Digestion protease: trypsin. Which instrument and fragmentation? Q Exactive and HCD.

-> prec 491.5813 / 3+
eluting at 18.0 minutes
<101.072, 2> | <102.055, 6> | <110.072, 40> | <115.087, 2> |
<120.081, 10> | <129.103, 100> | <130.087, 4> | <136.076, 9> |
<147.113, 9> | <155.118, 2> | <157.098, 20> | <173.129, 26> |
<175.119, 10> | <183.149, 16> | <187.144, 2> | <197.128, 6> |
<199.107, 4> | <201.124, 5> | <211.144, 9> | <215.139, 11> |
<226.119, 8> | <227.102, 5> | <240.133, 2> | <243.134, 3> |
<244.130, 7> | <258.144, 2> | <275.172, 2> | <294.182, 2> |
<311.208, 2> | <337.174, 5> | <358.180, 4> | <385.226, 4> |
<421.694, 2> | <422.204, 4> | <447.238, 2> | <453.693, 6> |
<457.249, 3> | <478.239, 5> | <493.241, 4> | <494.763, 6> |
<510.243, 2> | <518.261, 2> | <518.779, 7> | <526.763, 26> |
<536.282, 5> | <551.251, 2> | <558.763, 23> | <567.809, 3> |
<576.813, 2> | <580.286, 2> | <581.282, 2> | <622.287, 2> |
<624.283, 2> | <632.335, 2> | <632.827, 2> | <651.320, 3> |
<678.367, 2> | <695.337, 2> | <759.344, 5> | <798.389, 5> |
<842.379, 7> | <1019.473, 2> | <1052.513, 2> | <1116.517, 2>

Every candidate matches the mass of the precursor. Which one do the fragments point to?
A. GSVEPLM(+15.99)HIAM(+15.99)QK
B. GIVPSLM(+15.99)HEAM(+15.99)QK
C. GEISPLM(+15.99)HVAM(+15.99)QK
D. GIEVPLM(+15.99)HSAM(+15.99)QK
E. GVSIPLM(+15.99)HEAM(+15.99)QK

E: GVSIPLM(+15.99)HEAM(+15.99)QK. In terms of matched b and y ions, the counts are 5 for A, 9 for B, 4 for C, 6 for D and 13 for E.

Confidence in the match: 99%
Annotated peaks:
101.072: Q immonium
102.055: E immonium
110.072: H immonium
129.103: a2
130.087: y1-NH3
147.113: y1
157.098: b2
173.129: internal SI-CO
183.149: internal IP-CO
201.124: internal SI
211.144: internal IP
226.119: b3-H2O
244.130: b3
258.144: y2-NH3
275.172: y2
358.180: internal PLM(+15.99)
421.694: y7-CH4SO²⁺
422.204: y3
453.693: y7²⁺
478.239: y8-CH4SO²⁺
493.241: y4
510.243: y8²⁺
526.763: y9-CH4SO²⁺
558.763: y9²⁺
622.287: y5
624.283: internal PLM(+15.99)HE
759.344: y6
842.379: y7-CH4SO
1019.473: y8
1052.513: y9-CH4SO
1116.517: y9